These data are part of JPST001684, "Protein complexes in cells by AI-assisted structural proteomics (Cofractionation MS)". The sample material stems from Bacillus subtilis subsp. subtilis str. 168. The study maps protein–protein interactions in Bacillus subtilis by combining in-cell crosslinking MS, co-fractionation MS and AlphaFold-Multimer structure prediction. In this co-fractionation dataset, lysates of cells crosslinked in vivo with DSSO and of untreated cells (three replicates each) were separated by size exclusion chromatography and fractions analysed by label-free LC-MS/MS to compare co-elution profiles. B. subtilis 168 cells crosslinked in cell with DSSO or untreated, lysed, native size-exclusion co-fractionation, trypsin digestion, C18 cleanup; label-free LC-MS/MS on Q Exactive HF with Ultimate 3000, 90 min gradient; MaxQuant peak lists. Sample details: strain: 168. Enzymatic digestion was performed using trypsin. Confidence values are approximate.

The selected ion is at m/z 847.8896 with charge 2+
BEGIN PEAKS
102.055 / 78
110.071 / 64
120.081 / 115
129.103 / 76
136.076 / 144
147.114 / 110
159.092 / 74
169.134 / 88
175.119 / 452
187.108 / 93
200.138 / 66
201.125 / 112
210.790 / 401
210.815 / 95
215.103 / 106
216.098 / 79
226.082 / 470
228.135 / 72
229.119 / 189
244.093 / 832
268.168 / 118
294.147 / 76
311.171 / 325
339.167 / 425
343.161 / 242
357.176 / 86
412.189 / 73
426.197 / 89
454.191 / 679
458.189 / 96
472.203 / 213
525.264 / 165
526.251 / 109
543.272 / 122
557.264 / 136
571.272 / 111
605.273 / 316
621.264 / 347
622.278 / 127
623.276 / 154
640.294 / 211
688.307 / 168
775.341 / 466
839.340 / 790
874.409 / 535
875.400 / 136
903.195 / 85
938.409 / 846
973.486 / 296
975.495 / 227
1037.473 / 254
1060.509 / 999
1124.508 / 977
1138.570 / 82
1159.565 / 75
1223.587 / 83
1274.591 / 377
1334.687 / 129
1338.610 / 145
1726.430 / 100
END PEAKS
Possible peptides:
- ENIDVSVVSM(+15.99)PSMDR (prob. 0.65)
- ENIDVSVVSMPSM(+15.99)DR (prob. 0.30)
The doubt is over which residue is modified.
Explained peaks (top candidate):
175.119 → y1+
605.273 → y5+
839.340 → y7+
938.409 → y8+
1037.473 → y9+
1124.508 → y10+
1223.587 → y11+
1338.610 → y12+
244.093 → b2+
357.176 → b3+
472.203 → b4+
571.272 → b5+
1274.591 → b12+
688.307 → y6-CH4SO+
775.341 → y7-CH4SO+
874.409 → y8-CH4SO+
1060.509 → y10-CH4SO+
226.082 → b2-H2O+
339.167 → b3-H2O+
454.191 → b4-H2O+
640.294 → b6-H2O+
102.055 → a1+
216.098 → a2+
187.108 → int. VS
200.138 → int. NI-CO
201.125 → int. ID-CO
215.103 → int. DV
228.135 → int. NI
229.119 → int. ID
343.161 → int. NID